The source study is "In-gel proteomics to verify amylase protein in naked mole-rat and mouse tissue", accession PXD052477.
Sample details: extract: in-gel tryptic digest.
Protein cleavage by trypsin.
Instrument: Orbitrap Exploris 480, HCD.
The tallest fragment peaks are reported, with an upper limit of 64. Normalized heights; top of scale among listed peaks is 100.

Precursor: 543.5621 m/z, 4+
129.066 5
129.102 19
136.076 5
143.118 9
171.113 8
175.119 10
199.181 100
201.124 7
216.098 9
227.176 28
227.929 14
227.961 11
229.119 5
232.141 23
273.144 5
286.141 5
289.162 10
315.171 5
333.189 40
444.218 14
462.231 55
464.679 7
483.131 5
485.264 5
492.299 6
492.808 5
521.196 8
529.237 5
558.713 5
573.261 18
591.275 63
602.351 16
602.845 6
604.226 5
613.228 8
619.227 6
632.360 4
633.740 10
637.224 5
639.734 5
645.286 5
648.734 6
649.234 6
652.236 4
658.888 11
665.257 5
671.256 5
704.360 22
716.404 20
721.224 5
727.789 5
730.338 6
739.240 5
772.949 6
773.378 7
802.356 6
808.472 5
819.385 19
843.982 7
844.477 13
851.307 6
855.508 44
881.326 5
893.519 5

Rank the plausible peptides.
1. VASQVAALDLGYKPGVEAVRK: 0.99

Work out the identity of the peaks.
y8 at 855.51; y9^2 at 492.30; y12^2 at 658.89; y13^2 at 716.40; y14^2 at 772.95; y15^2 at 808.47; y16^2 at 843.98; y17^2 at 893.52; b2 at 171.11; b5 at 485.26; y1-H2O at 129.10; a2 at 143.12; imm(Y) at 136.08; y16^2+i at 844.48

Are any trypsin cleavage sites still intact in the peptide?
It contains 1, located after R20.

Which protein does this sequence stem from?
NADH-ubiquinone oxidoreductase 75 kDa subunit, mitochondrial (GW7_17583, G5C5M0, Heterocephalus glaber), residues 519 to 539 (other genes whose proteins hold it: 1).

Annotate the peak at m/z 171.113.
The peak at m/z 171.113 is b2: the first 2 residues (VA), charge 1+.

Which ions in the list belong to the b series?
b2 and b5.